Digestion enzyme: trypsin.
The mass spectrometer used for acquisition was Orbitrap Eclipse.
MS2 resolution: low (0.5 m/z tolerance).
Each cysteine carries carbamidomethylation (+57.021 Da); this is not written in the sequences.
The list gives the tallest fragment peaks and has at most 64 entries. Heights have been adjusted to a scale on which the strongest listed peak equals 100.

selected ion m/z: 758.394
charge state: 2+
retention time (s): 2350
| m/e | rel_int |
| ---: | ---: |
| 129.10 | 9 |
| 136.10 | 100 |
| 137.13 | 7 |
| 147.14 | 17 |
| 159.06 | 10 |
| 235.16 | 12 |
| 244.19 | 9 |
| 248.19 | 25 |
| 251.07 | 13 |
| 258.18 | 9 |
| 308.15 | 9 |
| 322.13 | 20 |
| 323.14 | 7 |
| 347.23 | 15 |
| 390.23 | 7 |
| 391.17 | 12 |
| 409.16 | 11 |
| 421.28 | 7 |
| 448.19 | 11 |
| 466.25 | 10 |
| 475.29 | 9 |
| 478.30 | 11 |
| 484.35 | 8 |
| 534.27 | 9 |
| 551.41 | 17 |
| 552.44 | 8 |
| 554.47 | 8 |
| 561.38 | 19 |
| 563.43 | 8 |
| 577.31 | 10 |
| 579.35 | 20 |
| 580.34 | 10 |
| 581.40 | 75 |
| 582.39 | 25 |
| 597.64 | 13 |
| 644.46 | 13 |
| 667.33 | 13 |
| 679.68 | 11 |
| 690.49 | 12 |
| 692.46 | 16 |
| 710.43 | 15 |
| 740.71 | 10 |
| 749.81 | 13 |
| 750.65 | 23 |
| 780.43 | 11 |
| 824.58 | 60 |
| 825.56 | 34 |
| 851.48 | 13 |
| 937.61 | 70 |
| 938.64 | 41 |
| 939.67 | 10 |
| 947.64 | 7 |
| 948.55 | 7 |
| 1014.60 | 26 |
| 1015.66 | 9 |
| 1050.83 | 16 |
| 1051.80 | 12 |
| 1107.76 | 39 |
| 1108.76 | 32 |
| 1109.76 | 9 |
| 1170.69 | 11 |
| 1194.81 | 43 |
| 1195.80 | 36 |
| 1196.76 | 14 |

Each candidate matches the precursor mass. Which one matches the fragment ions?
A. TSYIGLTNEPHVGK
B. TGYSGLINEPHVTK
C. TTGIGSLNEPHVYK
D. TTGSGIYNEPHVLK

B
The b and y ion matches total 5 for A, 20 for B, 4 for C and 3 for D.

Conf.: 99%
Annotated peaks: y1 (147.14) | y2 (248.19) | y3 (347.23) | y4 (484.35) | y5 (581.40) | y6 (710.43) | y7 (824.58) | y8 (937.61) | y10 (1107.76) | y10^2 (554.47) | y11 (1194.81) | y12^2 (679.68) | b2 (159.06) | b3 (322.13) | b4 (409.16) | b5 (466.25) | b6 (579.35) | b7 (692.46) | y1-H2O (129.10) | y5-H2O (563.43) | b4-H2O (391.17) | b5-H2O (448.19) | b6-H2O (561.38) | b10-H2O (1014.60) | a6 (551.41) | immonium Y (136.10) | b6 13C (580.34) | y5 13C (582.39) | y7 13C (825.56) | y8 13C (938.64) | b10-H2O 13C (1015.66) | y10 13C (1108.76) | y11 13C (1195.80)